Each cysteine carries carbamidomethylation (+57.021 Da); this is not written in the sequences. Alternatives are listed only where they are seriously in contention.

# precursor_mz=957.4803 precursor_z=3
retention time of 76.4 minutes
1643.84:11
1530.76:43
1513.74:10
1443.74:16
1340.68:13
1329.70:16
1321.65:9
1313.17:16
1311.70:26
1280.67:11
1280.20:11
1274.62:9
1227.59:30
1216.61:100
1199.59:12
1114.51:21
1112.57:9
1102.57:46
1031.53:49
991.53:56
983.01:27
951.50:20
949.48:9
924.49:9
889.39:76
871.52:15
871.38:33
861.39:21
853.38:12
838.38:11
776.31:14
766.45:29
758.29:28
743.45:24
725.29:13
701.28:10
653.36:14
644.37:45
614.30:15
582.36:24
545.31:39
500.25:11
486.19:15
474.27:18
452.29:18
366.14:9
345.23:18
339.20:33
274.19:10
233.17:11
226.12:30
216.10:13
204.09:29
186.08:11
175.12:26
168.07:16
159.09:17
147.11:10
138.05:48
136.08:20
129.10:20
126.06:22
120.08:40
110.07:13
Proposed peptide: EGTDTSQGIPQLISNINACQVVAEAVR
Reliability: 0.99
Modifications: only the fixed ones; Formula: C119H200N36O44S; Calculated monoisotopic mass: 2869.4240 Da; Error: -1.7 ppm; Bond coverage: 17 of 26; Stretches of unproven order: E1-G8, P10-Q11, C19-Q20
Interpreted peaks:
1643.84:11 "y15"
1530.76:43 "y14"
1513.74:10 "y14-NH3"
1443.74:16 "y13"
1340.68:13 "b13"
1329.70:16 "y12"
1321.65:9 "unknown"
1313.17:16 "unknown"
1311.70:26 "y12-H2O"
1280.67:11 "unknown"
1280.20:11 "unknown"
1274.62:9 "unknown"
1227.59:30 "b12"
1216.61:100 "y11"
1199.59:12 "y11-NH3"
1114.51:21 "b11"
1112.57:9 "unknown"
1102.57:46 "y10"
1031.53:49 "y9"
991.53:56 "y18 2+"
983.01:27 "y18-NH3 2+"
951.50:20 "unknown"
949.48:9 "unknown"
924.49:9 "unknown"
889.39:76 "b9"
871.52:15 "unknown"
871.38:33 "b9-H2O"
861.39:21 "a9"
853.38:12 "unknown"
838.38:11 "unknown"
776.31:14 "b8"
766.45:29 "unknown"
758.29:28 "b8-H2O"
743.45:24 "y7"
725.29:13 "unknown"
701.28:10 "b7-H2O"
653.36:14 "internal-PQLISN"
644.37:45 "y6"
614.30:15 "unknown"
582.36:24 "unknown"
545.31:39 "y5"
500.25:11 "unknown"
486.19:15 "b5-H2O"
474.27:18 "y4"
452.29:18 "internal-IPQL"
366.14:9 "unknown"
345.23:18 "y3"
339.20:33 "internal-IPQ"
274.19:10 "y2"
233.17:11 "unknown"
226.12:30 "internal-PQ"
216.10:13 "internal-SQ"
204.09:29 "unknown"
186.08:11 "unknown"
175.12:26 "y1"
168.07:16 "unknown"
159.09:17 "unknown"
147.11:10 "unknown"
138.05:48 "unknown"
136.08:20 "unknown"
129.10:20 "unknown"
126.06:22 "unknown"
120.08:40 "unknown"
110.07:13 "unknown"

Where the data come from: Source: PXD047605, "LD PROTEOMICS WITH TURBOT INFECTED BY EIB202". This sample is of Scophthalmus maximus origin. Experimental condition: material: liver lipid droplets; time: 48 hours post-injection; treatment: PBS injection (control). Digestion of the proteins employed trypsin. Fragmentation by HCD; spectra measured on Q Exactive HF.